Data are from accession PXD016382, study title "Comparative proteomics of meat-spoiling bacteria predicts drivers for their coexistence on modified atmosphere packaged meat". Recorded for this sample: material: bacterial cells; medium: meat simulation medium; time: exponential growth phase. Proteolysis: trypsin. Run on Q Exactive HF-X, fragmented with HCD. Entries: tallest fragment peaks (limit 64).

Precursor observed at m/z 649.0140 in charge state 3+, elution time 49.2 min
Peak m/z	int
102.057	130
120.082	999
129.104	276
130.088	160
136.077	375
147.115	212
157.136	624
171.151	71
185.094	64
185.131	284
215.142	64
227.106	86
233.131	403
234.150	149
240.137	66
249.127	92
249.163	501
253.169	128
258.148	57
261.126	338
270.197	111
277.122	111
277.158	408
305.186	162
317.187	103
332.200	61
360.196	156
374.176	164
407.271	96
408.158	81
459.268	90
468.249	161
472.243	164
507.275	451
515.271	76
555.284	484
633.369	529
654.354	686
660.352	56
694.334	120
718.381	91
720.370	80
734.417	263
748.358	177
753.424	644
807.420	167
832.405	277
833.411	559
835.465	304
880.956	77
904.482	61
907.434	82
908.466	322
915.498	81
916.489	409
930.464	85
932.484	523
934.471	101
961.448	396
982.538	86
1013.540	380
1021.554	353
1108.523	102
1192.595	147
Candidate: AIFEKEDVPYVVSYASK (0.99)
Mods: none | Chemical formula: C91H137N19O28 | Intensity explained: 65% | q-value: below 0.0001 | Protein: Diaminopimelate decarboxylase (lysA, A0ABP2B7P8) | Taxon: Leuconostoc gasicomitatum | Measured neutral mass: 1944.020 Da | Order not fixed by the main ion series: A1-I2, E4-E6
Matched peaks: 102.057 imm. E, 120.082 imm. F, 129.104 y1-H2O, 130.088 y1-NH3, 136.077 imm. Y, 147.115 y1, 157.136 a2, 185.131 b2, 233.131 internal PY-CO, 234.150 y2, 240.137 internal EK-H2O, 249.127 internal FE-CO, 258.148 internal EK, 261.126 internal PY, 277.122 internal FE, 305.186 y3, 332.200 b3, 360.196 internal VPY, 459.268 internal VPYV, 468.249 y4, 472.243 internal KEDV, 507.275 y9(2+), 515.271 b9(2+), 555.284 y5, 654.354 y6, 718.381 b6, 753.424 y7, 807.420 y14(2+), 833.411 b7, 880.956 y15(2+), 904.482 a8, 916.489 y8, 932.484 b8, 1013.540 y9, 1192.595 b10